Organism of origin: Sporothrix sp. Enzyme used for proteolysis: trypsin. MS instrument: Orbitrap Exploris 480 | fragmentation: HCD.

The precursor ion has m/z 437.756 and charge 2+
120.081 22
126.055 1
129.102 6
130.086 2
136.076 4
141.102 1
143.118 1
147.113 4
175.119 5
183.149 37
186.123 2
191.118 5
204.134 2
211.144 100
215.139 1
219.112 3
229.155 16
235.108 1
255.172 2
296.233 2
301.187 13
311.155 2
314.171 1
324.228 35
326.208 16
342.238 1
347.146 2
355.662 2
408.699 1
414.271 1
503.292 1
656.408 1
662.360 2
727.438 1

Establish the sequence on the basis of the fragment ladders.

From precursor m/z 437.756 and charge 2+, the neutral mass comes to 873.497 Da.

Stepping through the y ions from the C-terminus, beginning from water plus a proton (19.018):
y1 147.113: +128.095 = K
y2 204.134: +57.021 = G
y3 301.187: +97.053 = P
y4 414.271: +113.084 = L/I
y6 656.408: +242.137 = a gap consistent with E + L/I, or K + N
y7 727.438: +71.030 = A
From the end of the y ladder to the whole peptide (MH+): 147.07 = F

Sequence with mass gaps: FA[gap 242.137]LPGK. Read L as L or I.

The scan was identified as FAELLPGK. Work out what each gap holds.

EL weighs 242.127, for the gap of 242.137.
Its calculated mass is 873.496 Da, and the precursor gives 873.497.

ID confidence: 0.99
Marked peaks: [(120.08, "imm. F"), (301.19, "y3"), (129.10, "y1-H2O"), (191.12, "a2"), (147.11, "y1"), (219.11, "b2"), (204.13, "y2"), (130.09, "y1-NH3"), (186.12, "y2-H2O"), (656.41, "y6"), (414.27, "y4"), (727.44, "y7")]